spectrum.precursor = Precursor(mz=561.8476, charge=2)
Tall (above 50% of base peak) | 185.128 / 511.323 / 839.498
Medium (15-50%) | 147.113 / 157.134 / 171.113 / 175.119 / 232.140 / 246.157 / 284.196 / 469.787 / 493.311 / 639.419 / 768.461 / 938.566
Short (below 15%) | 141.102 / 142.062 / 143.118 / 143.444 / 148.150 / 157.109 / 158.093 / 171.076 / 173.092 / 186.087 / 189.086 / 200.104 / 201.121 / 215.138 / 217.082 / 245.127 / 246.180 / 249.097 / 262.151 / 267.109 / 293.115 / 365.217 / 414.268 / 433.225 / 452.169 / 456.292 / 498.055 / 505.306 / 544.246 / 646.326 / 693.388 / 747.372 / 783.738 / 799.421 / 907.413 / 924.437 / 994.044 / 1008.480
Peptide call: LAVAEKPPAVK [0.99]
Modified residues: none
Elemental formula: C52H91N13O14
Theoretical neutral mass: 1121.6808 Da
Precursor error: -0.2 ppm
Taxon: Caenorhabditis elegans
Order taken from the database: P8-A9
Interpreted peaks: y1 = 147.113, y2 = 246.180, y4 = 414.268, y5 = 511.323, y6 = 639.419, y7 = 768.461, y8 = 839.498, y9 = 938.566, y9²⁺ = 469.787, y10²⁺ = 505.306, b2 = 185.128, b3 = 284.196, a2 = 157.134, int(AV-CO) = 143.118, int(AV) = 171.113, int(PPAV) = 365.217

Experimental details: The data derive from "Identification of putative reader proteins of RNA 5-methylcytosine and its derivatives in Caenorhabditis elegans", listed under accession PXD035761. The origin of the sample is Caenorhabditis elegans. The protease here was trypsin. Which instrument? Q Exactive. Peaks come from MaxQuant's processed lists, in which most multiply charged fragments are given as 1+.